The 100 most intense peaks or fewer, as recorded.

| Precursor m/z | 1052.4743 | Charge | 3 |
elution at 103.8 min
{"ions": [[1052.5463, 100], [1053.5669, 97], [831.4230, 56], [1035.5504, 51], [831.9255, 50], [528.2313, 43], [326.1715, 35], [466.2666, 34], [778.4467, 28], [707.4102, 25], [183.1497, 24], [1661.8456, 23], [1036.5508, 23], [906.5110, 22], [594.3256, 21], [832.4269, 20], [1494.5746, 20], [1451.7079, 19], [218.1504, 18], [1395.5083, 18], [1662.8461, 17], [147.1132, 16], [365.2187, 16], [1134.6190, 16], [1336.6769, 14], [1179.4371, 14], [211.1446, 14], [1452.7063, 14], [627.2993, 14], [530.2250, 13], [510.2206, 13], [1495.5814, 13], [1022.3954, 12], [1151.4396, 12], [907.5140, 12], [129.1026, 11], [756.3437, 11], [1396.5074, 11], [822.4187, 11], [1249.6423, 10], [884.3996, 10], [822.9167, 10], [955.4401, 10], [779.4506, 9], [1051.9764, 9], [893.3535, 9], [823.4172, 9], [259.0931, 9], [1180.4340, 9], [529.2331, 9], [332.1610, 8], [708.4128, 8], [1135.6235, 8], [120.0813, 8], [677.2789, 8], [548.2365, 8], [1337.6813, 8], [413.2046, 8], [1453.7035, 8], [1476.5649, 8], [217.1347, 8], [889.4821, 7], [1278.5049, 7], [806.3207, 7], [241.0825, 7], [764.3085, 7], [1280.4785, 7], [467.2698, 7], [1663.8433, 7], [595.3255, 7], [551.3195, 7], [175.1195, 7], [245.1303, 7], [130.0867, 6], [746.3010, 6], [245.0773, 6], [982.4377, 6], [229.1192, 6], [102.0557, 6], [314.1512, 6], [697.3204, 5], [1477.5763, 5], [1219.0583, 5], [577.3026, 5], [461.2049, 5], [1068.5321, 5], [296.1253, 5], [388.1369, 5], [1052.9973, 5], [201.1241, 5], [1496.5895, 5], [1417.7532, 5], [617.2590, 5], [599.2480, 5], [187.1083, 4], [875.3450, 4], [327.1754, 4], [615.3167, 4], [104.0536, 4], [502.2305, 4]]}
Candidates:
1) ESPFSSEEEEEDVPLDSDVEQALQTFAK | confident
Mods: none | Chemical formula: C135H203N31O56 | Calculated mass: 3154.3990 Da | Intensity explained: 75% | Species: Homo sapiens | Neutral mass: 3154.401 Da | Stretches of unproven order: E1-F4, S6-E7, P14-L15
Fragment assignments: 102.0557 [a1], 120.0813 [Imm-F], 129.1026 [y1-H2O], 130.0867 [y1-NH3], 147.1132 [y1], 183.1497 [internal-PL-CO], 201.1241 [y2-NH3], 211.1446 [internal-PL], 217.1347 [internal-PF-CO], 218.1504 [y2], 229.1192 [internal-LD], 241.0825 [internal-EE-H2O], 245.0773 [internal-ED], 245.1303 [internal-PF], 259.0931 [internal-EE], 296.1253 [b3-H2O], 314.1512 [internal-SPF-H2O], 326.1715 [internal-PLD], 327.1754 [internal-PLD 13C], 332.1610 [internal-SPF], 365.2187 [y3], 388.1369 [internal-EEE], 413.2046 [internal-PLDS], 461.2049 [b4], 466.2666 [y4], 467.2698 [y4 13C], 528.2313 [internal-PLDSD], 529.2331 [internal-PLDSD 13C], 530.2250 [b5-H2O], 548.2365 [b5], 577.3026 [y5-NH3], 594.3256 [y5], 595.3255 [y5 13C], 617.2590 [b6-H2O], 627.2993 [internal-PLDSDV], 677.2789 [internal-PFSSEE], 707.4102 [y6], 708.4128 [y6 13C], 746.3010 [b7-H2O], 764.3085 [b7], 778.4467 [y7], 779.4506 [y7 13C], 822.4187 [y15-H2O^2], 822.9167 [y15-H2O^2 13C], 823.4172 [y15-H2O^2 13C2], 831.4230 [y15^2], 831.9255 [y15^2 13C], 832.4269 [y15^2 13C2], 875.3450 [b8-H2O], 889.4821 [y8-NH3], 893.3535 [b8], 906.5110 [y8], 907.5140 [y8 13C], 1022.3954 [b9], 1035.5504 [y9], 1036.5508 [y9 13C], 1134.6190 [y10], 1135.6235 [y10 13C], 1151.4396 [b10], 1249.6423 [y11], 1280.4785 [b11], 1336.6769 [y12], 1337.6813 [y12 13C], 1395.5083 [b12], 1396.5074 [b12 13C], 1451.7079 [y13], 1452.7063 [y13 13C], 1453.7035 [y13 13C2], 1476.5649 [b13-H2O], 1477.5763 [b13-H2O 13C], 1494.5746 [b13], 1495.5814 [b13 13C], 1496.5895 [b13 13C2], 1661.8456 [y15], 1662.8461 [y15 13C], 1663.8433 [y15 13C2]

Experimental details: The sample material stems from Homo sapiens. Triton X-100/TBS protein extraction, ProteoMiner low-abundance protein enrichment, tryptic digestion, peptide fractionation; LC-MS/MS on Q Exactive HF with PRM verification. Protease used: trypsin. Fragmentation was done with HCD.